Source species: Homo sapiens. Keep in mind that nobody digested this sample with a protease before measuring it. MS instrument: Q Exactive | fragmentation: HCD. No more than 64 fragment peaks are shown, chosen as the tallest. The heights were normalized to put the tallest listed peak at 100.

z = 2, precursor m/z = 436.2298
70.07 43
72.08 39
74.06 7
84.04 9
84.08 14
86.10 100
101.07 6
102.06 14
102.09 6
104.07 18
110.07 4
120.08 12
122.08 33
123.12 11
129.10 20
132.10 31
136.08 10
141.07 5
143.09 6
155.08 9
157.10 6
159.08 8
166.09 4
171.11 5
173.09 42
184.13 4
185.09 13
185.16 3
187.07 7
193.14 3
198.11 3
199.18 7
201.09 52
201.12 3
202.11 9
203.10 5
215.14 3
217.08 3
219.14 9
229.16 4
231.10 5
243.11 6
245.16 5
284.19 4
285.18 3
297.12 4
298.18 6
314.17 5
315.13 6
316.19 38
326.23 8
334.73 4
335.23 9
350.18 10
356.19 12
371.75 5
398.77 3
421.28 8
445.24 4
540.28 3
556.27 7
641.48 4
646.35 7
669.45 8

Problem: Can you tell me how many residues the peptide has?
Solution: 9 residues in total.

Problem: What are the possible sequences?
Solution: AELGGQPSL [95%]

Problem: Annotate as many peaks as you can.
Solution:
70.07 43 imm P
72.08 39 ?
74.06 7 ?
84.04 9 imm E-H2O
84.08 14 ?
86.10 100 imm L/I
101.07 6 imm Q
102.06 14 imm E
102.09 6 ?
104.07 18 ?
110.07 4 ?
120.08 12 ?
122.08 33 ?
123.12 11 ?
129.10 20 ?
132.10 31 y1
136.08 10 ?
141.07 5 ?
143.09 6 ?
155.08 9 ?
157.10 6 int PS-CO
159.08 8 ?
166.09 4 ?
171.11 5 int LG
173.09 42 a2
184.13 4 ?
185.09 13 int PS
185.16 3 ?
187.07 7 ?
193.14 3 ?
198.11 3 ?
199.18 7 ?
201.09 52 b2
201.12 3 y2-H2O
202.11 9 ?
203.10 5 ?
215.14 3 ?
217.08 3 ?
219.14 9 y2
229.16 4 ?
231.10 5 ?
243.11 6 int GGQ
245.16 5 ?
284.19 4 ?
285.18 3 ?
297.12 4 ?
298.18 6 y3-H2O
314.17 5 b3
315.13 6 ?
316.19 38 y3
326.23 8 ?
334.73 4 ?
335.23 9 ?
350.18 10 ?
356.19 12 int LGGQ
371.75 5 ?
398.77 3 ?
421.28 8 ?
445.24 4 ?
540.28 3 y6-H2O
556.27 7 b6
641.48 4 ?
646.35 7 ?
669.45 8 ?

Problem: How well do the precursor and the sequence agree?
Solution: The m/z should be 436.2296 in theory, so the error is +0.4 ppm.

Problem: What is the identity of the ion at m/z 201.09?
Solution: The identity of the m/z 201.09 peak is b2: the first 2 residues (AE), charge 1+.

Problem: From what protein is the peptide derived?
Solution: Puratrophin-1 (PLEKHG4, Q58EX7), residues 1143 to 1151.